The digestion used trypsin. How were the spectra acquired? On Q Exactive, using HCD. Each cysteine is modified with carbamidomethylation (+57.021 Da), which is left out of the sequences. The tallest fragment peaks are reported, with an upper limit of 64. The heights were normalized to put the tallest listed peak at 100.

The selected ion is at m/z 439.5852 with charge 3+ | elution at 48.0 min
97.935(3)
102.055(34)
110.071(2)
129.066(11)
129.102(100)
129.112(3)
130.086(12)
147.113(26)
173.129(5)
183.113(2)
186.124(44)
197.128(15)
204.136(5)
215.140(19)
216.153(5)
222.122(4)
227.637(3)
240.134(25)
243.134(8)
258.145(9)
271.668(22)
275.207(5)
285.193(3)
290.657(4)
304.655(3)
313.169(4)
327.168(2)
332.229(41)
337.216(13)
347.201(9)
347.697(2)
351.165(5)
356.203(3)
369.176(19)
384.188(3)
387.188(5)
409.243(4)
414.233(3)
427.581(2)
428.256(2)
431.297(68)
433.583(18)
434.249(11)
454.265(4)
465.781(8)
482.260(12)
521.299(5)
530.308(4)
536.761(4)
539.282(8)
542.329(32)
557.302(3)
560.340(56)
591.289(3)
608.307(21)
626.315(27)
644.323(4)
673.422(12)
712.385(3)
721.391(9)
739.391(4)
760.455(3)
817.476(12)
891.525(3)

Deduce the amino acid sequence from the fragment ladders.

The neutral mass of the precursor (m/z 439.5852, 3+) is 1315.734 Da.

The y series is read from the C-terminus and starts from water plus a proton (19.018):
y1 147.113: +128.095 = K
y2 275.207: +128.094 = K
y3 332.229: +57.022 = G
y4 431.297: +99.068 = V
y5 560.340: +129.043 = E
y6 673.422: +113.082 = L/I
y7 760.455: +87.033 = S
y8 817.476: +57.021 = G
Intact peptide (MH+) less the final y ion: 499.27 = an unassigned stretch

b-ion ladder, read starting at the N-terminus, from a single proton (1.007):
b2 258.145: +257.138 = a gap that fits E + K, or R + T (order open)
b3 387.188: +129.043 = E
b(n) 644.323: +257.135 = a gap that fits A + W, or E + K, or R + T (order open)

The complement of y 817.476 lies 113.08 from b 387.188: L/I

Sequence with mass gaps: [gap 257.138]ELGSLEVGKK. L = Leu or Ile.

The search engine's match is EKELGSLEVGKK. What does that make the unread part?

Gap 257.138 -> EK (257.138)
Total: 1315.735 Da calculated, 1315.734 Da from the precursor.

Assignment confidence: 0.99
Peak labels:
a1	102.055
y1-H2O	129.102
y1-NH3	130.086
y1	147.113
int. GK	186.124
int. EL-CO	215.140
y4^2	216.153
b2-H2O	240.134
int. EL	243.134
b2	258.145
y5-H2O^2	271.668
y2	275.207
int. VGK	285.193
y3	332.229
y6^2	337.216
b3-H2O	369.176
b3	387.188
y8^2	409.243
int. EVGK	414.233
y4	431.297
p-H2O^3	433.583
y9^2	465.781
b4-H2O	482.260
y10-H2O^2	521.299
y10^2	530.308
b5-H2O	539.282
y5-H2O	542.329
y5	560.340
b6-H2O	626.315
b6	644.323
y6	673.422
b7-H2O	739.391
y7	760.455
y8	817.476